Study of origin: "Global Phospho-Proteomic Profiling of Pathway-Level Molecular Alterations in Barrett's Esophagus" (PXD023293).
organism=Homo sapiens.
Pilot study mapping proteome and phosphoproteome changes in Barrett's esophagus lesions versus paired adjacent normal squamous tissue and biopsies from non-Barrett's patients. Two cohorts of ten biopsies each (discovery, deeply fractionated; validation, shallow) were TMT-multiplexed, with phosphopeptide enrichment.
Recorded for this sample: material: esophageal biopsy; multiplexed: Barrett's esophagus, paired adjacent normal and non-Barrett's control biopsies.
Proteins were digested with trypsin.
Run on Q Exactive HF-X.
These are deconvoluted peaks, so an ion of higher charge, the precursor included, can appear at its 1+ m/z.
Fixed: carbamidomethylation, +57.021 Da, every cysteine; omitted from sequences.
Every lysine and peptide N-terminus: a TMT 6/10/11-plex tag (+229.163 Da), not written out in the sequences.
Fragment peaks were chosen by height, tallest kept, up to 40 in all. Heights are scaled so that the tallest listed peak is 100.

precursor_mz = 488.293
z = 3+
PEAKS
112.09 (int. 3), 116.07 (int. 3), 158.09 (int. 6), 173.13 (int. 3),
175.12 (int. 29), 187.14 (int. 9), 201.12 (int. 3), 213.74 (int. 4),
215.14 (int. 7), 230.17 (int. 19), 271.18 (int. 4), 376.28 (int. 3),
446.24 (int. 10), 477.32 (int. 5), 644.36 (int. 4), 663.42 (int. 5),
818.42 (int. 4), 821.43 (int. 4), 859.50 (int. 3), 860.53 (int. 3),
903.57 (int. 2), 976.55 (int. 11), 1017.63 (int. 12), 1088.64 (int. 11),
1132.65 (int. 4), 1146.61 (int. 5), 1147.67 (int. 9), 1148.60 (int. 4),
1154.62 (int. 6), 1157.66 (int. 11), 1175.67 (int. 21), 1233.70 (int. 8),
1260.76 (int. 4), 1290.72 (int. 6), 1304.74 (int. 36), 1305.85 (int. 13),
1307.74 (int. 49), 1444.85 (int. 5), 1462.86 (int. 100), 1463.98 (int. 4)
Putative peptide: TDKGDLSLR
P(correct): 99%
Could also be: -
Molecular formula: C57[13C]8H113N15[15N]2O20; Calculated mass: 1461.8557 Da; Share of listed intensity explained: 54%; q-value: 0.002; Protein: Tumor-associated calcium signal transducer 2 (TACSTD2, P09758); Precursor neutral mass: 1461.857 Da; Order taken from the database: K3-G4, D5-L6
Fragment matches: imm R-17 (112.09), y(1)-17 (158.09), y(1) (175.12), whole tag (230.17), y(2)-17 (271.18), b(2) (446.24), b(4) (860.53), y(7) (1017.63), b(6) (1088.64), y(8) (1132.65), a(7) (1147.67), b(7)-18 (1157.66), b(7) (1175.67), parent (1462.86)